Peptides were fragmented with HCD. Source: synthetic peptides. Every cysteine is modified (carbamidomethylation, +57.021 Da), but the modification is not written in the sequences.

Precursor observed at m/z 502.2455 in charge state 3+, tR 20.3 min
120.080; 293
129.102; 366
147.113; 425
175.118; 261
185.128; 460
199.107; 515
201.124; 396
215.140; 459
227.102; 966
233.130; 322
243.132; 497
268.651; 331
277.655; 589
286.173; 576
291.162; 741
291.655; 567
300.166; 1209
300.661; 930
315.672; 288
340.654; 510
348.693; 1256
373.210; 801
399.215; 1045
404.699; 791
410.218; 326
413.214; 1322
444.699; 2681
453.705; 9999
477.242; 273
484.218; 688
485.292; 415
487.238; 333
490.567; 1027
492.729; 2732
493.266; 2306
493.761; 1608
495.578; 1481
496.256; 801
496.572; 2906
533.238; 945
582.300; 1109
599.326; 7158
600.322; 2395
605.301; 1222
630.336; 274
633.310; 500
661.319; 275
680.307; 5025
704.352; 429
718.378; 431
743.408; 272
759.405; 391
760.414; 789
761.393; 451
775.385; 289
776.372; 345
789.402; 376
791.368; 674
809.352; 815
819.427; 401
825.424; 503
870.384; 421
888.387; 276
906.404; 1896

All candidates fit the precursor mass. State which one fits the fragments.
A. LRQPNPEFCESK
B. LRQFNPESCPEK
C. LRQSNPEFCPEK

The peptide is LRQSNPEFCPEK (C). Matched b and y ions: 1 for A, 3 for B and 13 for C.

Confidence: almost certain, 99%
Ion assignments:
147.113	y1
373.210	y3
533.238	y4
680.307	y5
340.654	y5++
809.352	y6
906.404	y7
453.705	y7++
599.326	b5
300.166	b5++
348.693	b6++
825.424	b7
413.214	b7++
129.102	y1-H2O
888.387	y7-H2O
444.699	y7-H2O++
582.300	b5-NH3
291.162	b5-H2O++
291.655	b5-NH3++
404.699	b7-NH3++
496.572	parent-NH3+++
199.107	internal PE-CO
227.102	internal PE
120.080	Imm-F